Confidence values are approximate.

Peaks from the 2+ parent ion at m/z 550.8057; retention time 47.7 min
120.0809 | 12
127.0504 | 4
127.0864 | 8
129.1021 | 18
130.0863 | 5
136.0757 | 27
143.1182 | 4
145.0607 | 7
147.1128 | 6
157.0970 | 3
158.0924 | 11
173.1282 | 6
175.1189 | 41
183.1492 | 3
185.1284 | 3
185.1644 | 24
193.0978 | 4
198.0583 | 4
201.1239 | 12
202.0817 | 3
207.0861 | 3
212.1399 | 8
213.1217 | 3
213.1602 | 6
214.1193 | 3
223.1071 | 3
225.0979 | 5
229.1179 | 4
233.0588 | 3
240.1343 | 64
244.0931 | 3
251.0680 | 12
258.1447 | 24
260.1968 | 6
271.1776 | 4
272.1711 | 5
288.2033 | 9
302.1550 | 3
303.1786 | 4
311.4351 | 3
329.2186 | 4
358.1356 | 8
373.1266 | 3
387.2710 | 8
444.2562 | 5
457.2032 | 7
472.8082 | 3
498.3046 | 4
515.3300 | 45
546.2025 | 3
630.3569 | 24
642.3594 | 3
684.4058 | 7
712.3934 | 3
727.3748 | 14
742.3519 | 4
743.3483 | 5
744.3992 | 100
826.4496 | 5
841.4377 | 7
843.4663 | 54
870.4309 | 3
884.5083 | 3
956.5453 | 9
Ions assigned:
mz,ion
127.05,b2-18
145.06,b2
158.09,y1-17
173.13,internal-SL-28
175.12,y1
185.16,internal-LV-28
201.12,internal-SL
213.16,internal-LV
214.12,internal-VN
240.13,b3-18
244.09,internal-DQ
258.14,b3
271.18,y2-17
288.20,y2
358.14,internal-NDQ
387.27,y3
457.20,internal-VNDQ
498.30,y4-17
515.33,y4
630.36,y5
727.37,y6-17
744.40,y6
843.47,y7
956.55,y8
Likeliest peptide: GSLVNDQVLR
Conf.: secure
Also possible: n/a
PTMs: none; Molecular formula: C46H81N15O16; Calculated mass: 1099.5986 Da; Matched intensity: 69%; Bond coverage: 8 of 9; Neutral mass: 1099.597 Da

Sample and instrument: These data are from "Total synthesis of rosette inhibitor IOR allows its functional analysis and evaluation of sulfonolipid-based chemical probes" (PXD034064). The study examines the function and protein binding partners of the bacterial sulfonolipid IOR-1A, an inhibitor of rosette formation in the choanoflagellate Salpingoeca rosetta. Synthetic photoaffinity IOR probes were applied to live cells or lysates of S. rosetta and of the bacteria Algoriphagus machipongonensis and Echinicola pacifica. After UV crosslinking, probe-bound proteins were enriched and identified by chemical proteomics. Proteolysis: trypsin.